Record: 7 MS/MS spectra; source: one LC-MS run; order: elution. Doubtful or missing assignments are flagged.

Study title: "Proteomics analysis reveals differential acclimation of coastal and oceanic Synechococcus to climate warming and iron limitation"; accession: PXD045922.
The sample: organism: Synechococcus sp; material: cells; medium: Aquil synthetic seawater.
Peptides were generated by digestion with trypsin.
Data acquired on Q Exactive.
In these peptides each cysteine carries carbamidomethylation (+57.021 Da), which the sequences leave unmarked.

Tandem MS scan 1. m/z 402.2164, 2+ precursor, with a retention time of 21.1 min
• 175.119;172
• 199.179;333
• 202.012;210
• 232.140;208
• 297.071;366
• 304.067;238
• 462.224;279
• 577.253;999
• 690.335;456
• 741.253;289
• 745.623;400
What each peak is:
  175.119 y1
  199.179 a2
  232.140 y2
  462.224 y4
  577.253 y5
  690.335 y6
Call: ILDTEGR
ID confidence: 0.99
Molecular formula: C33H58N10O13

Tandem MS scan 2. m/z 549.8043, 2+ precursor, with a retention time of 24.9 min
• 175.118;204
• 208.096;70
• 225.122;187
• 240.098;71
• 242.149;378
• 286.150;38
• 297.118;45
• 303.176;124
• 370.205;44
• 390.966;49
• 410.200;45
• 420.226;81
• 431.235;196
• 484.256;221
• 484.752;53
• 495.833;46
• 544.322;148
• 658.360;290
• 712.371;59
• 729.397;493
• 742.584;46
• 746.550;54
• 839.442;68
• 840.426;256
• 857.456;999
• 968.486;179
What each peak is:
  175.118 y1
  225.122 b2-NH3
  242.149 b2
  286.150 y2-NH3
  303.176 y2
  370.205 b3
  431.235 y3
  484.752 y8-NH3++
  544.322 y4
  658.360 y5
  712.371 y6-NH3
  729.397 y6
  840.426 y7-NH3
  857.456 y7
  968.486 y8-NH3
Call: LQQANLQQR
ID confidence: 0.99
Molecular formula: C45H79N17O15

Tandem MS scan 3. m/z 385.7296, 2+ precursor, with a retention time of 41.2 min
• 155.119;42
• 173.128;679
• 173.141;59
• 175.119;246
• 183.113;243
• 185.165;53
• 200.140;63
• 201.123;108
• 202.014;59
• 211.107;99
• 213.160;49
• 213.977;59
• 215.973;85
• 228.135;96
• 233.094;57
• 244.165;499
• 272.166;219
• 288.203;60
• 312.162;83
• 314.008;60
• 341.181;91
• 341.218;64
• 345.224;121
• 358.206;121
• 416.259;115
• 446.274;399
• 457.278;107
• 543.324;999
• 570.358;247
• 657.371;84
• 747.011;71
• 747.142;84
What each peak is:
  175.119 y1
  200.140 a2
  211.107 b2-NH3
  228.135 b2
  272.166 y5++
  288.203 y2
  345.224 y3
  446.274 y4
  543.324 y5
  657.371 y6
Call: INPTGLR
ID confidence: 0.99
Molecular formula: C33H59N11O10

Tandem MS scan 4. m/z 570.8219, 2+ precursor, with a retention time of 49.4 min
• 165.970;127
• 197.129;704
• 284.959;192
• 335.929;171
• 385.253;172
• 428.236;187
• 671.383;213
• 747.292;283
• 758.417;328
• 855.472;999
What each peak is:
  197.129 b2-H2O
  385.253 y3
  428.236 y8++
  671.383 y6
  758.417 y7
  855.472 y8
Call: LTAPSQGTPIR
ID confidence: 0.90
Molecular formula: C49H85N15O16

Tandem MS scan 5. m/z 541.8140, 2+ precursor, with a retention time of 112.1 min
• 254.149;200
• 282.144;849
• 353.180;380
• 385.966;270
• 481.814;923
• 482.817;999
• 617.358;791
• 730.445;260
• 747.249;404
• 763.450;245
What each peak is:
  254.149 a3
  282.144 b3
  353.180 b4
  617.358 y6
  730.445 y7
Call: [Gln->pyro-Glu]-QAVALAIASQK
ID confidence: 0.90
Molecular formula: C48H83N13O15

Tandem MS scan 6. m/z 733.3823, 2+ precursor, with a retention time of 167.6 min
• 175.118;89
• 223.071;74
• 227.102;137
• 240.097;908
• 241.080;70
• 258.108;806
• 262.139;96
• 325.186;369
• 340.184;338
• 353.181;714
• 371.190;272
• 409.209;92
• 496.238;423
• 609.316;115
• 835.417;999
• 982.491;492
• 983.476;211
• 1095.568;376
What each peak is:
  227.102 int PE
  240.097 b2-H2O
  241.080 b2-NH3
  258.108 b2
  262.139 y2
  340.184 int PEI
  353.181 b3-H2O
  371.190 b3
  409.209 y3
  496.238 y4
  835.417 y7
  982.491 y8
  1095.568 y9
Call: EQIIFPEISFDK
ID confidence: 0.99
Molecular formula: C69H104N14O21

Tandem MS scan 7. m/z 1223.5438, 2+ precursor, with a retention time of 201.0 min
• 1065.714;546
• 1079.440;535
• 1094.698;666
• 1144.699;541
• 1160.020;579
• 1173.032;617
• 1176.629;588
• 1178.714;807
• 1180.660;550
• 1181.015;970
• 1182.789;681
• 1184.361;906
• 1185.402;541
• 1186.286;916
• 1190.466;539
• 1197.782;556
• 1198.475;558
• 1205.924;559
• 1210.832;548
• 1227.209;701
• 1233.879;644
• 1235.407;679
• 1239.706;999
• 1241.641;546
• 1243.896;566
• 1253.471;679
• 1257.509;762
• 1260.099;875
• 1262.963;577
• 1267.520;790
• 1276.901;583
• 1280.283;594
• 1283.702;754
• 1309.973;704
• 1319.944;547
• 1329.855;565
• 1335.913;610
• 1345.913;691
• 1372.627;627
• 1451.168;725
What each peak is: none
Call: unknown